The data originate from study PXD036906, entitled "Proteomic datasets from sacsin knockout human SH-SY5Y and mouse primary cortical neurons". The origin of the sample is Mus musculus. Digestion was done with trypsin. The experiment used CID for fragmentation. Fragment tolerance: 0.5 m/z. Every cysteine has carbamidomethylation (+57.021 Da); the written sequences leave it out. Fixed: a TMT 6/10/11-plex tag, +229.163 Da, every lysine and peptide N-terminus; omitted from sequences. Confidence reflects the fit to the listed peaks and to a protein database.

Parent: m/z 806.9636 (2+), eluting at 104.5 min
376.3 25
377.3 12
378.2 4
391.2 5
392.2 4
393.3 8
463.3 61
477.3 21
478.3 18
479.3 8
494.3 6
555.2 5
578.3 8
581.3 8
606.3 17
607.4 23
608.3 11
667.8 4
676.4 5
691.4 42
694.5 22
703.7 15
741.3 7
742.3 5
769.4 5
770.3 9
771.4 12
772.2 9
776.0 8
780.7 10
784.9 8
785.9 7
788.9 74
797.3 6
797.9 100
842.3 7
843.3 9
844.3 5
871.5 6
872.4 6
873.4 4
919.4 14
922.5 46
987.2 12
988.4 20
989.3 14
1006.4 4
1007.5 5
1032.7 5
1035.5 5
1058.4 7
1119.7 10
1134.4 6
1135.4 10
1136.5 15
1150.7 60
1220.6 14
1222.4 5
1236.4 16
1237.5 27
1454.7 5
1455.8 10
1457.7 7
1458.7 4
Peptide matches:
#1 YTSILDLDSK (high)
Modifications: only the fixed ones | Theoretical neutral mass: 1611.9125 Da | Precursor mass error: +0.1 ppm | Bond coverage: 8 of 9 | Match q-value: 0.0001 | Protein match: Guanine nucleotide exchange protein SMCR8 (Smcr8, Q3UMB5) | Measured neutral mass: 1611.913 Da
Marked peaks:
y1: 376.3
b1: 393.3
y2: 463.3
b2: 494.3
y3: 578.3
b3: 581.3
b4-H2O: 676.4
y4: 691.4
b4: 694.5
p-H2O++: 797.9
y6: 919.4
b6: 922.5
y7: 1032.7
b7: 1035.5
y8: 1119.7
b8: 1150.7
y9: 1220.6
b9: 1237.5